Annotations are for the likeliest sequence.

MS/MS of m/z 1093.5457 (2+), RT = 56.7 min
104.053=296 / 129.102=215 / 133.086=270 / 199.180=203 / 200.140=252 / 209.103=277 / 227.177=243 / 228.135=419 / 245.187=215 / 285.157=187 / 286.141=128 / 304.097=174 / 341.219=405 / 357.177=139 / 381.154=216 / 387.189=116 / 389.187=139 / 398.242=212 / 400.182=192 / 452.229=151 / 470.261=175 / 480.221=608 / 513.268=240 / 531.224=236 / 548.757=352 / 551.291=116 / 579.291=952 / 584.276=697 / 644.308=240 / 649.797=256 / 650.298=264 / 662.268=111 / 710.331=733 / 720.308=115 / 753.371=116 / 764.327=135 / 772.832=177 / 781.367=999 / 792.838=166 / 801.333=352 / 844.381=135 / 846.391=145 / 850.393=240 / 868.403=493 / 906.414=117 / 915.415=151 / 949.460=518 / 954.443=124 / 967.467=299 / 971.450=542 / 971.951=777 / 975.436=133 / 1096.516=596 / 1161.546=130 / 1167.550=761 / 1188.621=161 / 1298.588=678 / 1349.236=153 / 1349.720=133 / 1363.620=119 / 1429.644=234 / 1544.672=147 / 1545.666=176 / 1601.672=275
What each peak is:
| m/z | ion |
|---|---|
| 781.37 | b8 |
| 579.29 | b6 |
| 971.95 | b19²⁺ iso1 |
| 1167.55 | b12 |
| 710.33 | b7 |
| 584.28 | b12²⁺ |
| 1298.59 | b13 |
| 480.22 | b5 |
| 1096.52 | b11 |
| 971.45 | b19²⁺ |
| 949.46 | b10-H2O |
| 868.40 | b9 |
| 228.14 | internal IN |
| 341.22 | internal INL |
| 548.76 | b11²⁺ |
| 967.47 | b10 |
| 104.05 | M immonium |
| 209.10 | b2 |
| 1601.67 | b16 |
| 650.30 | b13²⁺ iso1 |
| 649.80 | b13²⁺ |
| 200.14 | internal IN-CO |
| 227.18 | y2-H2O |
| 850.39 | b9-H2O |
| 1429.64 | b14 |
| 381.15 | b4 |
| 245.19 | y2 |
| 398.24 | internal GINL |
| 400.18 | internal DGIN |
| 285.16 | internal GIN |
| 772.83 | b15²⁺ |
| 1545.67 | b15 iso1 |
| 304.10 | internal MDG |
| 452.23 | a5 |
| 1544.67 | b15 |
| 389.19 | internal VMAS |
| 286.14 | internal DGI |
| 551.29 | a6 |
| 387.19 | internal ASVE |
| 753.37 | a8 |
First choice: AHGDVVMASVEAMMDGINLLI (confidence 0.99)
Modifications: none
Formula: C93H156N24O30S3
Calculated monoisotopic mass: 2185.0581 Da
Mass error: +8.6 ppm
Bonds covered: 15 of 20
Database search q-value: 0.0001
From protein: Putative (R)-citramalate synthase CimA (cimA, Q6LYH3)
Position in protein: 472-492
Taxon: Methanococcus maripaludis
Stretches of unproven order: A1-H2, G3-D4, I17-L19

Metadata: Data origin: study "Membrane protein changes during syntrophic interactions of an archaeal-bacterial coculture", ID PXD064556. The study's record names Nitratidesulfovibrio vulgaris str. Hildenborough and Methanococcus maripaludis S2. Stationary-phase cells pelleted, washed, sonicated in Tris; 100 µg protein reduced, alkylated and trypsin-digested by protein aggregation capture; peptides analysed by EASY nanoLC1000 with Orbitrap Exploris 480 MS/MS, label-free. Sample conditions: treatment: monoculture; material: whole cells; medium: CCMA medium, anaerobic, 37 °C; time: stationary phase. Digestion was done with trypsin. Instrument: Orbitrap Exploris 480 (fragmentation by HCD).